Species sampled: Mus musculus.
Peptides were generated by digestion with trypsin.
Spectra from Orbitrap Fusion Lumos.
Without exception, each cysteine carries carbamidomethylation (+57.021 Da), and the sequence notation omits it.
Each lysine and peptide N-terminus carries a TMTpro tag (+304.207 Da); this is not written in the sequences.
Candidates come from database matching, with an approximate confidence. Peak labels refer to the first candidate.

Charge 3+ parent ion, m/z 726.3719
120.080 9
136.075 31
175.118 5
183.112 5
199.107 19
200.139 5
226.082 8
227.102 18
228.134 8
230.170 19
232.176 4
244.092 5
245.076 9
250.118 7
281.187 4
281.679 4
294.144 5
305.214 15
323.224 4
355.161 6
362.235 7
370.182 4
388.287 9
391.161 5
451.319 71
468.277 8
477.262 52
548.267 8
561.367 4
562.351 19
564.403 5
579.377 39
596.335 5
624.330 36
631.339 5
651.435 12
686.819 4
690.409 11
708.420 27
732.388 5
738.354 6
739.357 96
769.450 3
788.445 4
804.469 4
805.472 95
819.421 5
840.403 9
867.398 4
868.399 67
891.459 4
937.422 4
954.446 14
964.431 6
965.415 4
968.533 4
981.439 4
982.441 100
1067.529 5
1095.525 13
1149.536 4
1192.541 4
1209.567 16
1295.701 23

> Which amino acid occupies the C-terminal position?
Lysine, written K.

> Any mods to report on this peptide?
None to report.

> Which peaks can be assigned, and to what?
451.319 -> y1+, 579.377 -> y2+, 708.420 -> y3+, 805.472 -> y4+, 968.533 -> y5+, 362.235 -> b1+, 477.262 -> b2+, 624.330 -> b3+, 739.357 -> b4+, 868.399 -> b5+, 982.441 -> b6+, 1095.525 -> b7+, 1209.567 -> b8+, 561.367 -> y2-H2O+, 562.351 -> y2-NH3+, 281.679 -> y2-NH3++, 690.409 -> y3-H2O+, 788.445 -> y4-NH3+, 964.431 -> b6-H2O+, 965.415 -> b6-NH3+, 1192.541 -> b8-NH3+, 596.335 -> a3+, 840.403 -> a5+, 954.446 -> a6+, 1067.529 -> a7+, 199.107 -> int PE-CO, 200.139 -> int NL-CO, 226.082 -> int EN-H2O, 227.102 -> int PE, 228.134 -> int NL, 244.092 -> int EN, 245.076 -> int DE, 355.161 -> int PEQ, 120.080 -> immonium F, 136.075 -> immonium Y, 305.214 -> whole tag

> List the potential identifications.
1) GDFDENLNYPEQK (99%)
Likely interfering peptide: YYTSASGDEM(ox)VSLK [z=3] - 564.403 -> y2+, 631.339 -> b2+, 651.435 -> y3+, 732.388 -> b3+, 819.421 -> b4+, 1149.536 -> b8+